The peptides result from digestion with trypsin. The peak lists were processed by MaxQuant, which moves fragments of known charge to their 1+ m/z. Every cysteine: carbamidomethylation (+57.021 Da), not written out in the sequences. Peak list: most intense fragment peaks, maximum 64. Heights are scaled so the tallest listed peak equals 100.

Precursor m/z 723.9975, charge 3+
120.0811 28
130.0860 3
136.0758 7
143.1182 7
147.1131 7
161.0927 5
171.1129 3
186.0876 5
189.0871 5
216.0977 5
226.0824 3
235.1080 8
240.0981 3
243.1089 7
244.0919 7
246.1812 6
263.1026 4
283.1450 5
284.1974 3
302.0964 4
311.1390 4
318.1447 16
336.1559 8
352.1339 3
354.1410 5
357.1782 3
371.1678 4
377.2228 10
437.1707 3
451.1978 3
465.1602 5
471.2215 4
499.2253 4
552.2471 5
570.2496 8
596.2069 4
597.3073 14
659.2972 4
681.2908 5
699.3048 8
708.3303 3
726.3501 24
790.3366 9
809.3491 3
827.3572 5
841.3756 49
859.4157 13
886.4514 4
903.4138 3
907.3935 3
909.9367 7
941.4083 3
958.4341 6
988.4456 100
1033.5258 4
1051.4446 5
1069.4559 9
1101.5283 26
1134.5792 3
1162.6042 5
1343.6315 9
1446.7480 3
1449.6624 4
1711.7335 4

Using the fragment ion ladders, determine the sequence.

Precursor at m/z 723.9975 and 3+, hence neutral mass 2168.971 Da.

y series from the C-terminal end, starting value H2O + H+ (19.018):
y1 147.1131: +128.0953 = K
y2 246.1812: +99.0681 = V
y3 377.2228: +131.0416 = M
y5 597.3073: +220.0845 = a gap consistent with G + Y
y6 726.3501: +129.0428 = E
y7 841.3756: +115.0255 = D
y8 988.4456: +147.0700 = F
y9 1101.5283: +113.0827 = L/I
y(n) 1343.6315: +242.1032 = a gap consistent with N + Q
The last y ion falls 826.35 short of MH+, which corresponds to a gap that this step does not resolve

Here is the b series, read from the N-terminus and starting from a proton (1.007):
b2 189.0871: +188.0798 = a gap consistent with G + M, or S + T
b3 336.1559: +147.0688 = F
b(n) 699.3048: +363.1489 = a gap that this step does not resolve
b(n) 827.3572: +128.0524 = Q
b(n) 941.4083: +114.0511 = maybe N, or G + G
b(n) 1069.4559: +128.0476 = Q

Result: [188.0798]F[363.1489]Q[114.0511]QLFDE[220.0845]MVK, incomplete where a mass is shown. Read L as L or I.

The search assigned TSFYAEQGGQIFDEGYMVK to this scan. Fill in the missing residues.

- TS: calculated 188.080, observed 188.0798
- YAE: calculated 363.143, observed 363.1489
- GG: calculated 114.043, observed 114.0511
- GY: calculated 220.085, observed 220.0845
Whole peptide: calculated 2168.972 Da, measured 2168.971.

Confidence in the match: 0.99
Interpreted peaks: 120.08 = immonium F, 130.09 = y1-NH3, 136.08 = immonium Y, 147.11 = y1, 161.09 = a2, 186.09 = internal QG, 189.09 = b2, 235.11 = internal SF, 243.11 = internal QGG, 246.18 = y2, 263.10 = internal FD, 283.15 = internal FY-CO, 302.10 = internal DEG, 311.14 = internal FY, 318.14 = b3-H2O, 336.16 = b3, 352.13 = internal GYM, 371.17 = internal QGGQ, 377.22 = y3, 465.16 = internal DEGY, 552.25 = b5-H2O, 597.31 = y5, 681.29 = b6-H2O, 699.30 = b6, 726.35 = y6, 809.35 = b7-H2O, 827.36 = b7, 841.38 = y7, 941.41 = b9, 988.45 = y8, 1051.44 = b10-H2O, 1069.46 = b10, 1101.53 = y9, 1343.63 = y12